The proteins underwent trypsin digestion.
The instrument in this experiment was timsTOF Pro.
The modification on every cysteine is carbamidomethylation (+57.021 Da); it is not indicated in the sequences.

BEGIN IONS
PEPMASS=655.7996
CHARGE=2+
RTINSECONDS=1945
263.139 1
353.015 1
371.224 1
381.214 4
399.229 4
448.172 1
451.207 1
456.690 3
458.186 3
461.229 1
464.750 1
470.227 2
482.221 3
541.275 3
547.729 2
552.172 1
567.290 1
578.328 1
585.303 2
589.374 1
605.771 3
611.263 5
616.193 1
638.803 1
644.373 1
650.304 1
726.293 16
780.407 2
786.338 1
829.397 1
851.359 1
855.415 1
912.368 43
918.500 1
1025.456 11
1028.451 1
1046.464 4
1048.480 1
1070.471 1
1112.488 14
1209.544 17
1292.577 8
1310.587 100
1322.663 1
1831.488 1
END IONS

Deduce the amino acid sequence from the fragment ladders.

With m/z 655.7996 and charge 2+, the precursor has a neutral mass of 1309.585 Da.

y series, C-terminal end first, starting from the mass of water plus a proton (19.018):
y(n) 482.221: +463.203 = a gap, left open
y(n) 611.263: +129.042 = E
y(n) 726.293: +115.030 = D
y(n) 912.368: +186.075 = W
y(n) 1025.456: +113.088 = L/I
y(n) 1112.488: +87.032 = S
y(n) 1209.544: +97.056 = P
MH+ minus the last y ion: 101.05 = T

b ions in order from the N-terminus, measured from a proton (1.007):
b(n) 399.229: +398.222 = a gap, left open
b(n) 585.303: +186.074 = W

These steps get as far as TPSLWDE{463.203}, leaving the gaps open. L stands for leucine or isoleucine, which have the same mass.

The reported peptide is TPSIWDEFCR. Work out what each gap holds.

463.203 = FC(cam)R (calculated 463.200)
The peptide's calculated mass is 1309.576 Da.

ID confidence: 0.99
Peak annotations:
mz,ion
482.22,y3
611.26,y4
726.29,y5
912.37,y6
456.69,y6 2+
1025.46,y7
1112.49,y8
1209.54,y9
399.23,b4
585.30,b5
448.17,y6-NH3 2+
381.21,b4-H2O
567.29,b5-H2O
1310.59,parent